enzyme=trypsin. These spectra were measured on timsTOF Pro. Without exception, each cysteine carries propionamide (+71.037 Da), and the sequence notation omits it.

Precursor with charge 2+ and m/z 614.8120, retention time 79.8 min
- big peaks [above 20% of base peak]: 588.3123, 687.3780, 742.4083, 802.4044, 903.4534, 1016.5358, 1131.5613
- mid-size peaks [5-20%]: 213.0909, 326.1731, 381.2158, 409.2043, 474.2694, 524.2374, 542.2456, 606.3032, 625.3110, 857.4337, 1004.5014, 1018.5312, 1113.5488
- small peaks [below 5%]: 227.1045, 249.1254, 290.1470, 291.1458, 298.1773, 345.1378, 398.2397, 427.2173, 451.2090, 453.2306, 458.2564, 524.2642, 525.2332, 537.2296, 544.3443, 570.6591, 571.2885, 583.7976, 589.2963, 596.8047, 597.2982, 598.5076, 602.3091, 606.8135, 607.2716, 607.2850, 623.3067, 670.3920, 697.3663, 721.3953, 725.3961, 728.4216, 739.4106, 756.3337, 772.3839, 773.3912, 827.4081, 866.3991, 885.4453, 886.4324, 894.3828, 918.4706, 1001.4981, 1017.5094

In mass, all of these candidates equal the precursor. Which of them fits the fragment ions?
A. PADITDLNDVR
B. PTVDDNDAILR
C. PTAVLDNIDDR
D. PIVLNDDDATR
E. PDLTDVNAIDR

PDLTDVNAIDR, choice E.

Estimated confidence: 99%
Matched peaks: 213.0909 b2+; 290.1470 y2+; 298.1773 a3+; 326.1731 b3+; 398.2397 int(VNAI); 409.2043 b4-H2O+; 427.2173 b4+; 474.2694 y4+; 524.2374 b5-H2O+; 542.2456 b5+; 571.2885 y5-NH3+; 588.3123 y5+; 606.3032 p-NH3++; 623.3067 b6-H2O+; 687.3780 y6+; 802.4044 y7+; 885.4453 y8-H2O+; 886.4324 y8-NH3+; 903.4534 y8+; 1016.5358 y9+; 1113.5488 y10-H2O+; 1131.5613 y10+